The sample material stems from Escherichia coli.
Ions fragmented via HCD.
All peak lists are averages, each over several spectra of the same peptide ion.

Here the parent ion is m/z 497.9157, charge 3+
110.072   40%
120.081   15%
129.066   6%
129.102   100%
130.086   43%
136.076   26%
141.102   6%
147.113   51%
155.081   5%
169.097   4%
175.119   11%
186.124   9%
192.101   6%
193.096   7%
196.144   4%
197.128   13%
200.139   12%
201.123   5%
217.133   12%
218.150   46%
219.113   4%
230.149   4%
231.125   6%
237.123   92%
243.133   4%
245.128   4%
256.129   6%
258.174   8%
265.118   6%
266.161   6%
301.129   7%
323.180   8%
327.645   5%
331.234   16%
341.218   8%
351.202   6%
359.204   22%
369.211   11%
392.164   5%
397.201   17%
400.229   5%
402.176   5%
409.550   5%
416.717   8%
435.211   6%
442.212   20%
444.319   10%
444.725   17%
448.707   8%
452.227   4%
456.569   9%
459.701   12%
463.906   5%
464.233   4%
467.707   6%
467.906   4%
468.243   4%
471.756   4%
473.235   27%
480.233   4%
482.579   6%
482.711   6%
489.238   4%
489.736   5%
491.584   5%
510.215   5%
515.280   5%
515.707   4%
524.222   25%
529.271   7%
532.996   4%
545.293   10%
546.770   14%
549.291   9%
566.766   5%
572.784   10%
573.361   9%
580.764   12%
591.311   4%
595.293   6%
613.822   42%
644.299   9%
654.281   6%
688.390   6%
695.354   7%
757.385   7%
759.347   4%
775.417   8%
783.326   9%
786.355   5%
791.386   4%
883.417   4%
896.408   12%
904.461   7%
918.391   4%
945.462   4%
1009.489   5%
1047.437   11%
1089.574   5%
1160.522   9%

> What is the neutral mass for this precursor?
The value is 1490.725 Da, the product of (m/z − 1.00728) and 3.

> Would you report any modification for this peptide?
Yes. Mods: carboxymethylation on K4.

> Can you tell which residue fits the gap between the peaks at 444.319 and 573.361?
The interval measures 129.042 and matches glutamate (E), residue mass 129.043.

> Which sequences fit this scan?
  TYHK[Carboxymethyl]ESDELIAK	secure, 99%

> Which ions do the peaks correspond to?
{"110.07": "imm(H)", "129.10": "y(1)-H2O", "130.09": "y(1)-NH3", "136.08": "imm(Y)", "147.11": "y(1)", "200.14": "y(2)-H2O", "201.12": "y(2)-NH3", "218.15": "y(2)", "237.12": "a(2)", "265.12": "b(2)", "331.23": "y(3)", "402.18": "b(3)", "444.32": "y(4)", "464.23": "y(11)(3+)", "515.71": "b(8)-H2O(2+)", "573.36": "y(5)", "688.39": "y(6)", "775.42": "y(7)", "904.46": "y(8)"}